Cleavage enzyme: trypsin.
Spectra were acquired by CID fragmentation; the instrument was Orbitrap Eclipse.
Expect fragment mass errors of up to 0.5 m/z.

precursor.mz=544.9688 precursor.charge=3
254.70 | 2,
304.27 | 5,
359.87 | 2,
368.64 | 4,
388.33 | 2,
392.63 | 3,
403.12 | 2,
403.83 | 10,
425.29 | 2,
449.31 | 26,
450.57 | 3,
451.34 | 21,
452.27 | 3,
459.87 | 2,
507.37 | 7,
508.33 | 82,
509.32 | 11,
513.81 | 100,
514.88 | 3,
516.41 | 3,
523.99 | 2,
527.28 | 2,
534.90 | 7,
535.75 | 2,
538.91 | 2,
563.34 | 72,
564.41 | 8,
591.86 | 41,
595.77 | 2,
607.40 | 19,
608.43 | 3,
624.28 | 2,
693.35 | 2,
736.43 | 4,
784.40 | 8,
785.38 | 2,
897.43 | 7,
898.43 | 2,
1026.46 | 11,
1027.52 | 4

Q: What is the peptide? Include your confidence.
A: (+304.21)-GDFC(+57.02)IEVGK(+304.21)
Match probability: 0.99

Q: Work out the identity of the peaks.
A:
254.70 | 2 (y2++),
304.27 | 5 (y3++),
359.87 | 2 (y4-H2O++),
368.64 | 4 (y4++),
388.33 | 2 (?),
392.63 | 3 (b4++),
403.12 | 2 (?),
403.83 | 10 (?),
425.29 | 2 (y5++),
449.31 | 26 (a2 or b5++),
450.57 | 3 (?),
451.34 | 21 (y1),
452.27 | 3 (y1 M+1),
459.87 | 2 (?),
507.37 | 7 (?),
508.33 | 82 (y2),
509.32 | 11 (y2 M+1),
513.81 | 100 (b6++),
514.88 | 3 (?),
516.41 | 3 (?),
523.99 | 2 (?),
527.28 | 2 (?),
534.90 | 7 (?),
535.75 | 2 (?),
538.91 | 2 (?),
563.34 | 72 (b7++),
564.41 | 8 (?),
591.86 | 41 (b8++),
595.77 | 2 (?),
607.40 | 19 (y3),
608.43 | 3 (y3 M+1),
624.28 | 2 (b3),
693.35 | 2 (?),
736.43 | 4 (y4),
784.40 | 8 (b4),
785.38 | 2 (b4 M+1),
897.43 | 7 (b5),
898.43 | 2 (b5 M+1),
1026.46 | 11 (b6),
1027.52 | 4 (b6 M+1)

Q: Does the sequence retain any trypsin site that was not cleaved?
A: No site was missed.

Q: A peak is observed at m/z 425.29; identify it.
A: The ion y5++ gives the peak at m/z 425.29; it corresponds to the last 5 residues (IEVGK), charge 2+.

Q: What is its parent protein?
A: Nucleoside diphosphate kinase 3 (NME3, Q13232), residues 123 to 131.